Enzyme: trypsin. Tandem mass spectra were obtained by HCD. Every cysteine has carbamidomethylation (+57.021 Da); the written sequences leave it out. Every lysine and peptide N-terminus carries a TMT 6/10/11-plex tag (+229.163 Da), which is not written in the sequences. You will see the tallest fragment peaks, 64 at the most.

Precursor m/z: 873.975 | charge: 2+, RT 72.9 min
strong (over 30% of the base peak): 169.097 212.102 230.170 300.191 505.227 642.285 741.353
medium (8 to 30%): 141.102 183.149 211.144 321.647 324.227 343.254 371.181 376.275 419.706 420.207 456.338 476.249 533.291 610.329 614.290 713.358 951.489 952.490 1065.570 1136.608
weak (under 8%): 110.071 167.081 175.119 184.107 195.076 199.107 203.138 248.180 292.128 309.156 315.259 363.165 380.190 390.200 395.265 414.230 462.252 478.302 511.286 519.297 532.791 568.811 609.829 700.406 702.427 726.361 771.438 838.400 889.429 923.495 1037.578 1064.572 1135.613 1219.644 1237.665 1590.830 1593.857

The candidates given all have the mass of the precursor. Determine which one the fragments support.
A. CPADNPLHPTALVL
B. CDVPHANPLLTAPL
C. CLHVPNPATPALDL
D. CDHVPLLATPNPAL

D; CDHVPLLATPNPAL. Count the b and y ions that match: 1 for A, 4 for B, 3 for C and 13 for D.

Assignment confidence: secure
Annotated peaks:
m/z 110.07: imm. H
m/z 141.10: internal-PA-CO
m/z 169.10: internal-PA
m/z 183.15: internal-PL-CO
m/z 184.11: internal-PN-CO
m/z 199.11: internal-TP
m/z 203.14: y2
m/z 211.14: internal-PL
m/z 212.10: internal-PN
m/z 230.17: intact tag
m/z 300.19: y3
m/z 309.16: internal-PNP
m/z 324.23: internal-PLL
m/z 380.19: internal-PNPA
m/z 390.20: b1
m/z 395.27: internal-PLLA
m/z 414.23: y4
m/z 505.23: b2
m/z 511.29: y5
m/z 532.79: b7^2+
m/z 609.83: b9-H2O^2+
m/z 614.29: a3
m/z 642.29: b3
m/z 713.36: a4
m/z 741.35: b4
m/z 838.40: b5
m/z 923.50: a6
m/z 951.49: b6
m/z 952.49: b6 isotope
m/z 1064.57: b7
m/z 1135.61: b8